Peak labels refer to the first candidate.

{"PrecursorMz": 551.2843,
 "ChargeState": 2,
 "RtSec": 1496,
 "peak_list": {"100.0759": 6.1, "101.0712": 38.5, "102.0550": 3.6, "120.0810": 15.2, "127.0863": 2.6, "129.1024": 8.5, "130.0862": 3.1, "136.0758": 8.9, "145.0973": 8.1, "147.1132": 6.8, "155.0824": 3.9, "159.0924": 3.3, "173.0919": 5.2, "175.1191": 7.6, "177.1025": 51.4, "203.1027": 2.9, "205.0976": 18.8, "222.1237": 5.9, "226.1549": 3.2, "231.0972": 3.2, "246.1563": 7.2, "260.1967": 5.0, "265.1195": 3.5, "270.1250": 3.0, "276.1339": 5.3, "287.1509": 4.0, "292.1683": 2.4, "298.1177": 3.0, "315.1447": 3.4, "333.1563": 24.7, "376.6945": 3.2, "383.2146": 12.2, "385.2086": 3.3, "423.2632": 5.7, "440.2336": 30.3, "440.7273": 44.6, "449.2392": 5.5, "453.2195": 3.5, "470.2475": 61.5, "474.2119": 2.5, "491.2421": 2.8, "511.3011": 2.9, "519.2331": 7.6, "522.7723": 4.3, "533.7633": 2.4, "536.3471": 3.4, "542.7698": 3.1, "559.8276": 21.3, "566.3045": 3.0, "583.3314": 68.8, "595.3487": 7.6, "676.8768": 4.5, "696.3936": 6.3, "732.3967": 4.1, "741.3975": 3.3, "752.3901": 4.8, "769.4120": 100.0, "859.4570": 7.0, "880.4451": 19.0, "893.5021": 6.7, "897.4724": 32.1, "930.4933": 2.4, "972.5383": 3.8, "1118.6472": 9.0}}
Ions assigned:
y1: 175.1191
y2: 246.1563
y3: 383.2146
y4: 470.2475
y5: 583.3314
y5++: 292.1683
y6: 769.4120
y6++: 385.2086
y7: 897.4724
y7++: 449.2392
y8++: 522.7723
b2: 205.0976
b3: 333.1563
b4: 519.2331
y4-NH3: 453.2195
y5-NH3: 566.3045
y6-NH3: 752.3901
y6-NH3++: 376.6945
y7-NH3: 880.4451
y7-H2O++: 440.2336
y7-NH3++: 440.7273
b3-H2O: 315.1447
a2: 177.1025
a4: 491.2421
p-NH3++: 542.7698
FQ internal: 276.1339
imm(Q): 101.0712
imm(F): 120.0810
imm(W): 159.0924
Sequence: GFQWLSHAR
Confidence: secure, 99%
Lower-ranked matches: none close
PTMs: none; Chemical formula: C51H72N16O12; Explained intensity: 76%; Cleavages seen: 8 of 8; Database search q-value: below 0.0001; From protein: Glutamate synthase large subunit archaeal subunit 1 (MMP0080, Q6M138); Residues: 164-172; Precursor neutral mass: 1100.554 Da; Order not fixed by the main ion series: none
Further peaks fit a co-eluting peptide: ATEYAPKDEIIYIK, charge 3, m/z 551.96; its peaks: y1 147.1132, b2 173.0919, y2 260.1967, y3 423.2632, y4 536.3471, y7 893.5021, y9 1118.6472

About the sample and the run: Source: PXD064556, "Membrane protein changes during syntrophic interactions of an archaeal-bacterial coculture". The study's record names Nitratidesulfovibrio vulgaris str. Hildenborough and Methanococcus maripaludis S2. The sample: treatment: monoculture; material: whole cells; medium: CCMA medium, anaerobic, 37 °C; time: stationary phase. The protein sample was treated with trypsin for digestion. Note that the data were acquired on Orbitrap Exploris 480 with HCD fragmentation.